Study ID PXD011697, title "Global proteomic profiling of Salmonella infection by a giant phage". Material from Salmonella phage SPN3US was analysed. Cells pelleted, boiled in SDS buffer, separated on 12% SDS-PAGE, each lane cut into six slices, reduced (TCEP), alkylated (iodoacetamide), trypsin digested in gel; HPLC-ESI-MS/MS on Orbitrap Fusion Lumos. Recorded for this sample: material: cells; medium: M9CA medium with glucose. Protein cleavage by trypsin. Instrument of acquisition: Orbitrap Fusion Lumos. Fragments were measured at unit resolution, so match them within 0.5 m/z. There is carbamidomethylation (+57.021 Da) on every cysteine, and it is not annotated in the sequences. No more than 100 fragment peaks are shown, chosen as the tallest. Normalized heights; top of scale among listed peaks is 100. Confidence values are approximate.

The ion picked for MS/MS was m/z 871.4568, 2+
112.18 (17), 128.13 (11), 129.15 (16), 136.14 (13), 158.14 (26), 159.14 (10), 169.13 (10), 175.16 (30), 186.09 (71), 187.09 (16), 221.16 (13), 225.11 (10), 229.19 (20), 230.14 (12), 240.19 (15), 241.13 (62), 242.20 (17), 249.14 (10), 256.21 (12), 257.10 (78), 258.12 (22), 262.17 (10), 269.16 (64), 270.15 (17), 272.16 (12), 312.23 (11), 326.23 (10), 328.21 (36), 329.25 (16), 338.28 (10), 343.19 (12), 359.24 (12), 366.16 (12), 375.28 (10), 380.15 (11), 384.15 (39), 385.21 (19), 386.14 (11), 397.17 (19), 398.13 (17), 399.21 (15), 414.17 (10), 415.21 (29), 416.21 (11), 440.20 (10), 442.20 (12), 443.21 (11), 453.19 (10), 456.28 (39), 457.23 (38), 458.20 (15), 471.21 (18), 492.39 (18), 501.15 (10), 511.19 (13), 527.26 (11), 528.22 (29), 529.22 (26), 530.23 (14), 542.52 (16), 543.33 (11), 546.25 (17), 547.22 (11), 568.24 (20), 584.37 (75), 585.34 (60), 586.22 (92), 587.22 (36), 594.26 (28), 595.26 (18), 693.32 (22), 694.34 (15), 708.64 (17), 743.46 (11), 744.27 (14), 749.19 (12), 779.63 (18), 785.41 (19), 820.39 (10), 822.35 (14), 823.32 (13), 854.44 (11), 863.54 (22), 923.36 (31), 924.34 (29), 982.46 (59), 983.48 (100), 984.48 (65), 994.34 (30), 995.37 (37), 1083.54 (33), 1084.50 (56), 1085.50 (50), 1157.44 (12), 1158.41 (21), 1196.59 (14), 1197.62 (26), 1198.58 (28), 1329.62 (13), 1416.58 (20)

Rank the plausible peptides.
#1 NAAASMITPWDKPAIR [confident, 99%]

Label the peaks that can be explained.
158.14 a2 or y1-17, 169.13 b2-17, 175.16 y1, 186.09 b2, 229.19 a3, 257.10 b3, 328.21 b4, 359.24 y3, 397.17 b5-18, 415.21 b5, 416.21 b5+i, 456.28 y4, 528.22 b6-18, 542.52 y9^2, 546.25 b6, 584.37 y5, 743.46 y13^2 or b8-17, 982.46 y8, 1083.54 y9, 1196.59 y10

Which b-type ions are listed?
b2, b3, b4, b5 and b6.

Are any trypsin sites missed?
No missed sites.

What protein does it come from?
Putative major capsid protein (SPN3US_0075, G5DEG8), residues 514 to 529.

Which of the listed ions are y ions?
y1, y3, y4, y5, y8, y9 and y10.